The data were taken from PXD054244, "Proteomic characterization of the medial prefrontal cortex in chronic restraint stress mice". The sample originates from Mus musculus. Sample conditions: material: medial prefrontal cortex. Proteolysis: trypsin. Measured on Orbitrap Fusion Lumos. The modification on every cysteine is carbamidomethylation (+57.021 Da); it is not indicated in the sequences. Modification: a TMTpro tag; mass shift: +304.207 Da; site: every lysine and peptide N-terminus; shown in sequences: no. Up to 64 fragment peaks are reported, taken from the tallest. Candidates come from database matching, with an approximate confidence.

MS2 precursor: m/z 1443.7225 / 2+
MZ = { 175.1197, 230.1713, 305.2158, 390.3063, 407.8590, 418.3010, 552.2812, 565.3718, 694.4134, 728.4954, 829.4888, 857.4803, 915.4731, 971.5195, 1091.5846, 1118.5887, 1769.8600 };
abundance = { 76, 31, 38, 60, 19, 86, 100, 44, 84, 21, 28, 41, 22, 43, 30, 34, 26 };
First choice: LFEYGGFPPEANYLFLGDYVDR
Confidence in the match: 90%
Not ruled out: -
Mods: only the fixed ones
Formula: C132[13C]7H193N27[15N]2O38
Precursor error: +2.3 ppm
Backbone bonds with an ion: 8 of 21
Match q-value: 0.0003
Species: Mus musculus
Residues the ladder does not order: P8-D18, Y19-D21
Explained peaks:
m/z 175.1197: y1
m/z 305.2158: intact tag
m/z 390.3063: a1
m/z 418.3010: b1
m/z 552.2812: y4
m/z 565.3718: b2
m/z 694.4134: b3
m/z 857.4803: b4
m/z 971.5195: b6
m/z 1118.5887: b7